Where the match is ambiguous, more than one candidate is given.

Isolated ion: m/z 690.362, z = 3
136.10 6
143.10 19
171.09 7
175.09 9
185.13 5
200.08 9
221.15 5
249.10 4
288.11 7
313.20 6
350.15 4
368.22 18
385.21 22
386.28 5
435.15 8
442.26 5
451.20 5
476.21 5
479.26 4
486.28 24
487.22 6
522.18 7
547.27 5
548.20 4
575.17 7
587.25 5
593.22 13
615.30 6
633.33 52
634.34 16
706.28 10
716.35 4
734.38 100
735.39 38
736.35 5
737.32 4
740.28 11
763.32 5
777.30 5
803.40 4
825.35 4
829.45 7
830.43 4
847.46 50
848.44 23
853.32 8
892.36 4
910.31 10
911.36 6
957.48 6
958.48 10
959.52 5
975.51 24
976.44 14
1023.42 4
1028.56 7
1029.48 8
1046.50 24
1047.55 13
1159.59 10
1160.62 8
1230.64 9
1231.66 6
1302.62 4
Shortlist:
* GLFN(+0.98)GDYAALAQLTFTPIR: strong
Theoretical neutral mass: 2068.0629 Da
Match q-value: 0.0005
Source protein: Carbohydrate-selective porin OprB (Tery_1234, Q116J0)
Organism: Trichodesmium erythraeum
Measured neutral mass: 2068.064 Da
Order taken from the database: G1-L2, F3-A8
Peak identities:
y6 734.38
y5 633.33
y7 847.46
y6 13C 735.39
y9 1046.50
y8 975.51
y4 486.28
y7 13C 848.44
y3 385.21
a2 143.10
y3-NH3 368.22
y5 13C 634.34
y8 13C 976.44
y9 13C 1047.55
a7 740.28
b9 910.31
y8-NH3 958.48
y10 1159.59
y1 175.09
y11 1230.64
y9-NH3 1029.48
y10 13C 1160.62
y7-H2O 829.45
y2 288.11
y9-H2O 1028.56
b2 171.09
y11 13C 1231.66
y8-H2O 957.48
y4 13C 487.22
b9 13C 911.36
imm. Y 136.10
y5-H2O 615.30
b6-H2O 587.25
y8-NH3 13C 959.52
y3 13C 386.28
b9-H2O 892.36
y6-H2O 716.35
b10 1023.42

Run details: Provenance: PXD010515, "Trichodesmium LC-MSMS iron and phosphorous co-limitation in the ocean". The sample analysed here came from Trichodesmium erythraeum IMS101. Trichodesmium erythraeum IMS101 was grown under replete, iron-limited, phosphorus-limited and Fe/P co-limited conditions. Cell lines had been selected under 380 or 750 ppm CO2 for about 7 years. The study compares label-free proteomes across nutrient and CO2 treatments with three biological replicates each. Sample details: strain: IMS101. The protease used was trypsin. The mass spectrometer was Orbitrap Fusion. Expect fragment mass errors of up to 0.5 m/z.